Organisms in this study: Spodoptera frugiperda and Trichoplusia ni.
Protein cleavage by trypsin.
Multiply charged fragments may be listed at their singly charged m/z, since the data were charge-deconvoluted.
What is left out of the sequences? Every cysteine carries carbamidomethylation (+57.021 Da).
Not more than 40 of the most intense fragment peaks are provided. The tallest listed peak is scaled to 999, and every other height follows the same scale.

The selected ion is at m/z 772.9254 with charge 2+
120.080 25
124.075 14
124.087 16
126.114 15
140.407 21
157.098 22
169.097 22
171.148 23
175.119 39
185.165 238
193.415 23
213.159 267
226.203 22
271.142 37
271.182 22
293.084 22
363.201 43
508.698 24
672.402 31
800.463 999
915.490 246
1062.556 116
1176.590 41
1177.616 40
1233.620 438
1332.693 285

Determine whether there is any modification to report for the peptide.
No modifications to list.

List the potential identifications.
IVVGNFDPNLISTR
Probability: 0.99

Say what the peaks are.
- Imm-F, 120.08
- VG internal, 157.10
- y1, 175.12
- a2, 185.17
- b2, 213.16
- VGN internal, 271.14
- y3, 363.20
- y7, 800.46
- y8, 915.49
- y9, 1062.56
- y10, 1176.59
- y11, 1233.62
- y12, 1332.69

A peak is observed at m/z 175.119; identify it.
m/z 175.119 corresponds to y1, i.e. the last residue (R), charge 1+.

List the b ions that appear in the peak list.
b2.

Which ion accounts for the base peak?
Identity of m/z 800.463: y7 - the last 7 residues (PNLISTR), charge 1+.